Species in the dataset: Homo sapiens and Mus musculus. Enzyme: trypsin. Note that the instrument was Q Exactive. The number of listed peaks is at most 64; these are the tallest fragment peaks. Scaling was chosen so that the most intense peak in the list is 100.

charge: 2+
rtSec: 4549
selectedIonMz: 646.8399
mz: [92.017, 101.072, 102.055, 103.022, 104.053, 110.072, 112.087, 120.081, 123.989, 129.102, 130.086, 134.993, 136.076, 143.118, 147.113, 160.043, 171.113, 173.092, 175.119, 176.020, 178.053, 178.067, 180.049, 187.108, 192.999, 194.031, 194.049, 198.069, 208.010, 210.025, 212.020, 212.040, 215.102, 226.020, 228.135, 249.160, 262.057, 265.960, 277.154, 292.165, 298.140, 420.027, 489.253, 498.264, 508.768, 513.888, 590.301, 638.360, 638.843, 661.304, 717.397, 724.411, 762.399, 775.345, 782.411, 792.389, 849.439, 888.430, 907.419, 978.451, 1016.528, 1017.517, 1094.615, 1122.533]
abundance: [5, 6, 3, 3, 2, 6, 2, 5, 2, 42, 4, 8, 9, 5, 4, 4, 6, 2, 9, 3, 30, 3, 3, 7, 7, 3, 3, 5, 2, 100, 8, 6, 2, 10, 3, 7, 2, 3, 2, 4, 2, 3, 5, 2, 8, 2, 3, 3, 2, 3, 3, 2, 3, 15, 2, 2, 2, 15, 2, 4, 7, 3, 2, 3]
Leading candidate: LYKINGDWQR [firm]
PTMs: none; Monoisotopic mass: 1291.6673 Da; Precursor error: -1.6 ppm; Backbone bonds with an ion: 7 of 9; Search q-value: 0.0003; Protein's organism: Homo sapiens; Neutral mass: 1291.665 Da; Residues the ladder does not order: G6-D7, W8-Q9
Matched peaks: immonium Q = 101.072 | immonium R-17 = 112.087 | immonium Y = 136.076 | y1 = 175.119 | a2 = 249.160 | b2 = 277.154 | y3 = 489.253 | y8(2+) = 508.768 | y9(2+) = 590.301 | y5 = 661.304 | y6 = 775.345 | y7 = 888.430 | y8 = 1016.528